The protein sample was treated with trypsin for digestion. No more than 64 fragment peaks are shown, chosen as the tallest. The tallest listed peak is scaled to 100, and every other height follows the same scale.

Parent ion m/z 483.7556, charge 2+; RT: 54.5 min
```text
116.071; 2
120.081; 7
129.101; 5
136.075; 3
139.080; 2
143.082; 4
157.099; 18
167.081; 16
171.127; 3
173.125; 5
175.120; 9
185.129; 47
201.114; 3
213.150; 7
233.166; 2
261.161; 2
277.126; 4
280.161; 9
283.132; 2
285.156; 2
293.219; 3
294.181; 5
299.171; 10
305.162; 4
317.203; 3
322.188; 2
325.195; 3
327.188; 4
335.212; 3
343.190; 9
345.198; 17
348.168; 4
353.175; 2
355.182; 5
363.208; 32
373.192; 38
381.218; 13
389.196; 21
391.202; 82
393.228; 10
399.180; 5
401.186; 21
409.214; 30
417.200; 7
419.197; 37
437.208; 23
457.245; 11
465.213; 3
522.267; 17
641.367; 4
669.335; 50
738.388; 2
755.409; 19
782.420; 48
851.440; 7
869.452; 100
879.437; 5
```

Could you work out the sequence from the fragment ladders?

With a charge of 2+, the precursor at m/z 483.7556 amounts to 965.497 Da as a neutral molecule.

The y series is read from the C-terminus and starts from water plus a proton (19.018):
y1 175.120: +156.102 = R
y2 322.188: +147.068 = F
y3 393.228: +71.040 = A
y4 522.267: +129.039 = E
y5 669.335: +147.068 = F
y6 782.420: +113.085 = L/I
y7 869.452: +87.032 = S
What is left from the last y ion to MH+: 97.05 = P

The sequence assigned to this spectrum is PSLFEAFR, and its computed mass is 965.497 Da. The steps do not tell L from I, so the letters chosen there are not shown by the ladders.

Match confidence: 99%
Ion assignments:
120.081 immonium F
157.099 a_2
167.081 b_2-H2O
175.120 y_1
305.162 y_2-NH3
322.188 y_2
393.228 y_3
522.267 y_4
669.335 y_5
782.420 y_6
851.440 y_7-H2O
869.452 y_7